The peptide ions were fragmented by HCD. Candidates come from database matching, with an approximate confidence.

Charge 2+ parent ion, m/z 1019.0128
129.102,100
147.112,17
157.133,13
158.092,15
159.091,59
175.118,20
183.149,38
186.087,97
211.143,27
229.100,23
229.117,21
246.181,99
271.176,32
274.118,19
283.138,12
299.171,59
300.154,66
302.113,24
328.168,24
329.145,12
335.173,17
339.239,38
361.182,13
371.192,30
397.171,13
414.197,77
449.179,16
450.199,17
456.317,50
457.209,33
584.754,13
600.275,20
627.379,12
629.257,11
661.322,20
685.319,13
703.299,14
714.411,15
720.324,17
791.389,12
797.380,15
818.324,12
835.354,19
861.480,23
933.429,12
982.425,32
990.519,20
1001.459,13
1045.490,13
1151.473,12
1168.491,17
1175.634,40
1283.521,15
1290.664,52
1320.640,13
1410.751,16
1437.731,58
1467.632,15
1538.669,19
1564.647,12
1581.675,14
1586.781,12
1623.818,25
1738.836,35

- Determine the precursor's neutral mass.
  It is 2036.011 Da, since (m/z − 1.00728) × 2 gives that value.

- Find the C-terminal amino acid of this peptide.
  Valine, symbol V.

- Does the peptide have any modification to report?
  Yes: carbamylation on the N-terminus.

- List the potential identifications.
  {"(+43.01)-AAIDWFDGKEFSGNPIKV": 0.99}

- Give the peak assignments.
  158.092 a2+ | 159.091 immonium W | 183.149 internal PI-CO | 186.087 b2+ | 211.143 internal PI | 229.117 internal ID | 246.181 y2+ | 271.176 a3+ | 274.118 internal DW-CO | 299.171 b3+ | 300.154 internal AID | 302.113 internal DW | 339.239 internal PIK | 414.197 b4+ | 449.179 internal DWF | 456.317 y4+ | 600.275 b5+ | 627.379 y6+ | 714.411 y7+ | 861.480 y8+ | 990.519 y9+ | 1175.634 y11+ | 1290.664 y12+ | 1437.731 y13+ | 1623.818 y14+ | 1738.836 y15+

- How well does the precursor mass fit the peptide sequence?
  The computed m/z is 1019.0074; the error is therefore +5.3 ppm.